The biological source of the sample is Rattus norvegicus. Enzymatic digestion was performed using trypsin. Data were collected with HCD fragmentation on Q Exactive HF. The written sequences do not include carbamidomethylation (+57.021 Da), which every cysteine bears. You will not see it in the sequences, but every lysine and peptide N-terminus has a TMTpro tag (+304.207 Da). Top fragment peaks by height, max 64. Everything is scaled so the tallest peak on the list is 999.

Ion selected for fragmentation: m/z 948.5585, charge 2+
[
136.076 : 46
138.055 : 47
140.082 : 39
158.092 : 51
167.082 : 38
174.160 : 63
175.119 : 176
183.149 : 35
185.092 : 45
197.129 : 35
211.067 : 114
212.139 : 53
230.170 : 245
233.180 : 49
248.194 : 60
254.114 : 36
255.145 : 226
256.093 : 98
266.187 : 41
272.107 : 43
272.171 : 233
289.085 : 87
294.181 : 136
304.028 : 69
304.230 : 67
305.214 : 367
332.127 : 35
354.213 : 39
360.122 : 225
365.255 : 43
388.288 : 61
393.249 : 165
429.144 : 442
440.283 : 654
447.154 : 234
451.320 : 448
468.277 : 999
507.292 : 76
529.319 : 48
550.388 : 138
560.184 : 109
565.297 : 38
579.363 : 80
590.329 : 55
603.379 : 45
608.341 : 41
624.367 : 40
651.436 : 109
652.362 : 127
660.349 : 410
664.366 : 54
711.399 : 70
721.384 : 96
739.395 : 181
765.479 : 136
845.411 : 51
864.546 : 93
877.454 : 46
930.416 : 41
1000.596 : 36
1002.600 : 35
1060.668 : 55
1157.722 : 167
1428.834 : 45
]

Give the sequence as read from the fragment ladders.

The 2+ precursor ion, m/z 948.5585, has neutral mass 1895.102 Da.

y series, C-terminal residue first, counted from water plus a proton (19.018):
y1 451.320: +432.302 = K(+304.21)
y2 550.388: +99.068 = V
y3 651.436: +101.048 = T
y4 765.479: +114.043 = N
y5 864.546: +99.067 = V
y7 1060.668: +196.122 = a gap that may be P + V (this step gives no order)
y8 1157.722: +97.054 = P
y? 1428.834: +271.112 = a gap that may be D + R (this step gives no order)
From: last y ion; to: whole peptide (MH+); difference: 467.28 = Y with the terminal +304.21

Start at 1.007 (a proton) and follow the b series from the N-terminus:
b1 468.277: +467.270 = Y with the terminal +304.21
b3 652.362: +184.085 = a gap that may be P + S (this step gives no order)
b4 739.395: +87.033 = S

Reading, N- to C-terminus: Y<184.085>SP<196.122>VNTVK (unresolved stretches are given as masses).

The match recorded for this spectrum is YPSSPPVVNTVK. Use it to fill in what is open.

184.085 = PS (calculated 184.085)
196.122 = PV (calculated 196.121)
Calculated mass 1895.101 Da; observed 1895.102 Da.

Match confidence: firm
What each peak is: 451.320 is y1; 550.388 is y2; 651.436 is y3; 765.479 is y4; 864.546 is y5; 1060.668 is y7; 1157.722 is y8; 579.363 is y8^2+; 1428.834 is y11; 468.277 is b1; 652.362 is b3; 739.395 is b4; 721.384 is b4-H2O; 440.283 is a1; 624.367 is a3; 711.399 is a4; 167.082 is internal PS-H2O; 185.092 is internal PS; 197.129 is internal PV; 294.181 is internal PPV; 393.249 is internal PPVV; 507.292 is internal PPVVN; 565.297 is internal PSSPPV; 608.341 is internal PPVVNT; 136.076 is imm. Y; 305.214 is intact tag